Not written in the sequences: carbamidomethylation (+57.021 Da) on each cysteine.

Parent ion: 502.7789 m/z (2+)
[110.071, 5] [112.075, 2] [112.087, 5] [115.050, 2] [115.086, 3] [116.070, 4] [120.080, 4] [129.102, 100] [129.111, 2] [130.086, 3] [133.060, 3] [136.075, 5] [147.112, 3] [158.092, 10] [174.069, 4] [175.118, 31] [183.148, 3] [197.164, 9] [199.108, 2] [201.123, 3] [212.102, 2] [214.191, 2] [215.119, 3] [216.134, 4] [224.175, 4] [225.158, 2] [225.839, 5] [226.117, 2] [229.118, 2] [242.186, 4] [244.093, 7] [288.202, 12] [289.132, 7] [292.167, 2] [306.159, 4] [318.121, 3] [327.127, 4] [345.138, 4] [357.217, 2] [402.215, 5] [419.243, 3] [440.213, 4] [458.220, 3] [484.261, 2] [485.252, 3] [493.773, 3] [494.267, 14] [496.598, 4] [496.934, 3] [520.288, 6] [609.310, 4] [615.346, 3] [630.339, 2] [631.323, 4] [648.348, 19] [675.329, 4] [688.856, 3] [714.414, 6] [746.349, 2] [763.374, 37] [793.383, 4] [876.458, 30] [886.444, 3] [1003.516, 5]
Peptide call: KLDQTIMR
Conf.: 99%
Other candidates: none
Modifications: none; Monoisotopic mass: 1003.5485 Da; Mass error: -5.2 ppm; Matched intensity: 49%; Cleavages seen: 7 of 7; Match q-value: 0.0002; Measured neutral mass: 1003.543 Da; Residues the ladder does not order: none
Fragment ions: 175.12 y1; 306.16 y2; 419.24 y3; 520.29 y4; 648.35 y5; 763.37 y6; 876.46 y7; 242.19 b2; 357.22 b3; 158.09 y1-NH3; 289.13 y2-NH3; 402.22 y3-NH3; 630.34 y5-H2O; 631.32 y5-NH3; 746.35 y6-NH3; 224.18 b2-H2O; 225.16 b2-NH3; 214.19 a2; 493.77 p-H2O²⁺; 494.27 p-NH3²⁺; 201.12 int. LD-CO; 229.12 int. LD; 244.09 int. DQ; 327.13 int. DQT-H2O; 345.14 int. DQT; 458.22 int. LDQT; 112.09 imm. R-NH3; 129.11 imm. R

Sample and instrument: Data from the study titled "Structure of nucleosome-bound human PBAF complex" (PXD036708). Derived from Homo sapiens. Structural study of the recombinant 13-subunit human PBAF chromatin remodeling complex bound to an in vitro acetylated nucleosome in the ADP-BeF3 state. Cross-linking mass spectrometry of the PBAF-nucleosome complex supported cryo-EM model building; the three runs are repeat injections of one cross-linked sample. Digestion enzyme: trypsin. The fragmentation method was HCD, and the measurements were made on Q Exactive.